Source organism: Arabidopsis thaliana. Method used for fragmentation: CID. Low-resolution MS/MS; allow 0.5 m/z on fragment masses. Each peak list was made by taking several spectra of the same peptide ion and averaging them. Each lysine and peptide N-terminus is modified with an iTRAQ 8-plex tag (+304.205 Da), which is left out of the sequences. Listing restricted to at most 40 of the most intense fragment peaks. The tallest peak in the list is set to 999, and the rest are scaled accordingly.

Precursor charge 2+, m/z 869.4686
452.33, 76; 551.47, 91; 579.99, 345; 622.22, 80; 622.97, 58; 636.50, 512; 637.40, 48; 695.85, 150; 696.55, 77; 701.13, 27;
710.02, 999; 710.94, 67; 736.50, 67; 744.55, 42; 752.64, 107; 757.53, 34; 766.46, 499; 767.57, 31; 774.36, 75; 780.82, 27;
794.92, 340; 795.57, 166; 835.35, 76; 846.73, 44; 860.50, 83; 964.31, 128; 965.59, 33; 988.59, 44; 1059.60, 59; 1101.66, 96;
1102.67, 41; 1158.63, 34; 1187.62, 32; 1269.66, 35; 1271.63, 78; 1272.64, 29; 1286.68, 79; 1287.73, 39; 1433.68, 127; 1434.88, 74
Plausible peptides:
- FQGVVEHGLFLGM, probability 98%
Formula: C74[13C]7H124N19[15N]O20S
Matched intensity: 64%
Taxon: Arabidopsis thaliana
Residues whose order the peaks leave open: Q2-V4, H7-L9
Marked peaks: 710.02 is b10++; 636.50 is b9++; 766.46 is b11++; 794.92 is b12++; 964.31 is b6; 1101.66 is b7 or y10; 551.47 is y10++ or b7++; 860.50 is p-H2O++; 1286.68 is y12; 1271.63 is b9; 835.35 is b5; 774.36 is y7; 736.50 is b4; 1287.73 is y12 isotope; 1269.66 is y12-NH3; 1272.64 is b9 isotope